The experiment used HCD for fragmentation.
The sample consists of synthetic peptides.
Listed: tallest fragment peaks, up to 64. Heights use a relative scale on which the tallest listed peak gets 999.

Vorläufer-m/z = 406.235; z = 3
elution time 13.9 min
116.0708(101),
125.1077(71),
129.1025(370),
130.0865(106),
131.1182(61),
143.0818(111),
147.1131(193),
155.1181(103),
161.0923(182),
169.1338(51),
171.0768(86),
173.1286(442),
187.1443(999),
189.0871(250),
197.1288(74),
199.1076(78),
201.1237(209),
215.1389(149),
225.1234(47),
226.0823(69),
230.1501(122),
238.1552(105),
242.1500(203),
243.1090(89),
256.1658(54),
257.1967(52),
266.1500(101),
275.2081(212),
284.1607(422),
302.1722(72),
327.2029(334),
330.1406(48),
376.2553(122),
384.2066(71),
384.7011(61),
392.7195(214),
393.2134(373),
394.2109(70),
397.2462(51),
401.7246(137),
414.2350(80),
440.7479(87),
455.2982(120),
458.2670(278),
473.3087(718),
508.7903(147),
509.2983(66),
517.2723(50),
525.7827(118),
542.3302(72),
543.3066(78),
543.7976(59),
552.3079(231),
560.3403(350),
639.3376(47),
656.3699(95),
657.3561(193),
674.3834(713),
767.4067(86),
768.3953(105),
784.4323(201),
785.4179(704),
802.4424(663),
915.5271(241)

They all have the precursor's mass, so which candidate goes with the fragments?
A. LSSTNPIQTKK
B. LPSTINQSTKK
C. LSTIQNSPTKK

Answer: C
b and y ions matched: 6 for A, 4 for B and 15 for C.

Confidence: near certain, 99%
Identified fragments: 147.1131 y1 | 275.2081 y2 | 376.2553 y3 | 473.3087 y4 | 560.3403 y5 | 674.3834 y6 | 802.4424 y7 | 401.7246 y7 2+ | 915.5271 y8 | 458.2670 y8 2+ | 508.7903 y9 2+ | 552.3079 y10 2+ | 201.1237 b2 | 302.1722 b3 | 657.3561 b6 | 129.1025 y1-H2O | 130.0865 y1-NH3 | 257.1967 y2-H2O | 455.2982 y4-H2O | 542.3302 y5-H2O | 656.3699 y6-H2O | 784.4323 y7-H2O | 785.4179 y7-NH3 | 392.7195 y7-H2O 2+ | 393.2134 y7-NH3 2+ | 543.7976 y10-NH3 2+ | 284.1607 b3-H2O | 397.2462 b4-H2O | 173.1286 a2 | 161.0923 int ST-CO | 171.0768 int ST-H2O | 187.1443 int TI-CO | 189.0871 int ST | 197.1288 int TI-H2O | 199.1076 int PT | 215.1389 int TI | 230.1501 int TK | 242.1500 int IQ | 243.1090 int QN | 327.2029 int PTK | 330.1406 int QNS | 414.2350 int SPTK